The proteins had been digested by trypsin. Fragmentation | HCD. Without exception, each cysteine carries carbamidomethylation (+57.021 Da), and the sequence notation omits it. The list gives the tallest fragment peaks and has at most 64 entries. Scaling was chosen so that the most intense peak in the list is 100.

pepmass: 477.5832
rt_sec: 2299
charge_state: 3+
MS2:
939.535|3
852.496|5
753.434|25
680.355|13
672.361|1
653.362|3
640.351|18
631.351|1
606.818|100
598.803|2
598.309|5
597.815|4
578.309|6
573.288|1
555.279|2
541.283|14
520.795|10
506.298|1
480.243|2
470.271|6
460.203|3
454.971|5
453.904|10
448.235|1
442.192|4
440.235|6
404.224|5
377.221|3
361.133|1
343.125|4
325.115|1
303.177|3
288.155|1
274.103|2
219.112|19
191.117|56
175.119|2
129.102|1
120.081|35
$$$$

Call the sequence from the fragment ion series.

Converting the precursor at m/z 477.5832 (3+) to neutral mass gives 1429.728 Da.

The y series goes from the C-terminus, and its starting value is water plus a proton (19.018):
y1 175.119: +156.101 = R
y2 303.177: +128.058 = Q
y3 440.235: +137.058 = H
y4 541.283: +101.048 = T
y5 640.351: +99.068 = V
y6 753.434: +113.083 = L/I
y7 852.496: +99.062 = V
y8 939.535: +87.039 = S
The whole peptide (MH+) lies 491.20 above the last y ion, matching residues left unassigned

Sequence with mass gaps: <491.20>SVLVTHQR. Each L may be isoleucine.

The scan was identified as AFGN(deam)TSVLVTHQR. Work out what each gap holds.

491.20: AFGN(deam)T, 491.202 by calculation
Calculated mass 1429.731 Da; observed 1429.728 Da.

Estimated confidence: very strong
Annotated peaks: Imm-F at 120.081, y1 at 175.119, a2 at 191.117, b2 at 219.112, internal GN(deam)T at 274.103, internal TSV at 288.155, y2 at 303.177, internal GN(deam)TS at 361.133, y6 2+ at 377.221, y3 at 440.235, y12 3+ at 453.904, y8 2+ at 470.271, y9 2+ at 520.795, y4 at 541.283, y10 2+ at 578.309, y11-H2O 2+ at 597.815, y11-NH3 2+ at 598.309, y11 2+ at 606.818, y5 at 640.351, y12 2+ at 680.355, y6 at 753.434, y7 at 852.496, y8 at 939.535